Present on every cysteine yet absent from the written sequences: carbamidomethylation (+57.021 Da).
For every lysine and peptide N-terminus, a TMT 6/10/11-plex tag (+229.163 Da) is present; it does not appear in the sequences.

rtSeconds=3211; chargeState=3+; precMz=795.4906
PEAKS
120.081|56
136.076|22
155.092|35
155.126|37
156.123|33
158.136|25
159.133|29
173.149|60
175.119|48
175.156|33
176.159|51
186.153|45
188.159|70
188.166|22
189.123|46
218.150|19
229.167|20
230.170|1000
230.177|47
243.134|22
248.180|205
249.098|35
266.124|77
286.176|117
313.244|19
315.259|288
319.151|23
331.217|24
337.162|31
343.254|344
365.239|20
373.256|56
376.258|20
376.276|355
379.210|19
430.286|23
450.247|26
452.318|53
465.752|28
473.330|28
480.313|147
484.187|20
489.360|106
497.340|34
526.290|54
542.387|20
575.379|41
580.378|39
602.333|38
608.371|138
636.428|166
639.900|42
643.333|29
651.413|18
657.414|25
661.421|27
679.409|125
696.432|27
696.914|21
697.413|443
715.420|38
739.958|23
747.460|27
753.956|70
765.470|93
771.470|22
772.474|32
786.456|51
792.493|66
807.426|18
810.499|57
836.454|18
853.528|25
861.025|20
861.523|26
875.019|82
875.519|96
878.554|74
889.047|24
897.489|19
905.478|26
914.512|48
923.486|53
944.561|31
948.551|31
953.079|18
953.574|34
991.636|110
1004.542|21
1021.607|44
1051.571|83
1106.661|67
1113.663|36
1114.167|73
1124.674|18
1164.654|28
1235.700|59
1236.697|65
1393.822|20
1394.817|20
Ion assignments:
* 120.08 = immonium F
* 230.17 = cleaved tag
* 243.13 = int. LE
* 266.12 = int. HQ
* 315.26 = a1
* 337.16 = int. HQA
* 343.25 = b1
* 376.28 = y1
* 450.25 = int. HQAL
* 452.32 = a2
* 480.31 = b2
* 489.36 = y2
* 542.39 = int. ALK
* 575.38 = b6^2
* 580.38 = a3
* 602.33 = int. KED
* 608.37 = b3
* 636.43 = y3
* 639.90 = b7^2
* 651.41 = a4
* 679.41 = b4
* 697.41 = b8^2
* 715.42 = int. LKED
* 747.46 = y4-18
* 753.96 = b9^2
* 765.47 = y4
* 792.49 = b5
* 810.50 = b10^2
* 853.53 = y10^2
* 861.52 = y5-17
* 875.02 = b11^2
* 875.52 = b11^2+i
* 878.55 = y5
* 889.05 = y11^2
* 944.56 = y12-17^2
* 948.55 = b12^2
* 953.08 = y12^2
* 953.57 = y12^2+i
* 991.64 = y6
* 1021.61 = y13^2
* 1106.66 = y7
* 1235.70 = y8
* 1236.70 = y8+i
* 1393.82 = b8
* 1394.82 = b8+i
Proposed sequence: IHQALKEDILEFIK [0.99]
Molecular formula: C103[13C]12H189N22[15N]3O28
Mass error: +2.2 ppm
Bonds covered: 13 of 13
Protein: Cullin-5 (Cul5, Q9JJ31)
Residues: 61-74
Observed mass: 2383.450 Da
Order taken from the database: none

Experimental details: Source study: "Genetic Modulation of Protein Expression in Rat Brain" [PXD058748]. The sample under study is from Rattus norvegicus. The sample: material: whole brain. The protease here was trypsin. Fragmentation by HCD; spectra measured on Orbitrap Fusion.